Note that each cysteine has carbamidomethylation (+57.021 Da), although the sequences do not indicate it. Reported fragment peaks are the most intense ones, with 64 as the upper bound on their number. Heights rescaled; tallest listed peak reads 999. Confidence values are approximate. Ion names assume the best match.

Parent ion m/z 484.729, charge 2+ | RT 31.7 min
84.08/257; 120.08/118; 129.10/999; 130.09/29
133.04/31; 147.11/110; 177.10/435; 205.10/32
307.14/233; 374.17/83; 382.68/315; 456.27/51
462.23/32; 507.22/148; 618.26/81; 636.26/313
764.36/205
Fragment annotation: 84.08 -> immonium K-17, 120.08 -> immonium F, 129.10 -> y1-18, 130.09 -> y1-17, 133.04 -> immonium C(cam), 147.11 -> y1, 177.10 -> a2, 205.10 -> b2, 307.14 -> y2, 374.17 -> y6-17^2, 382.68 -> y6^2, 462.23 -> b4, 507.22 -> y4, 618.26 -> y5-18, 636.26 -> y5, 764.36 -> y6
Leading candidate: GFKEAECK - 0.99
Elemental formula: C41H65N11O14S | Explained intensity: 99% | Bonds covered: 5 of 7 | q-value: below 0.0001 | Protein match: Serine hydroxymethyltransferase 2 (glyA2, Q88Q27) | Neutral mass: 967.443 Da | Order not fixed by the main ion series: G1-F2, A5-E6

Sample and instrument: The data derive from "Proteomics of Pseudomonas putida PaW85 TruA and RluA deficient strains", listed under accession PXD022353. The sample was taken from Pseudomonas putida KT2440. Sample conditions: strain: PaW85 (KT2440 isogenic); material: whole cells; genotype: wild type; medium: M9 glucose + casamino acids; time: mid-log phase. The proteins were cleaved with trypsin. Instrument = LTQ Orbitrap XL.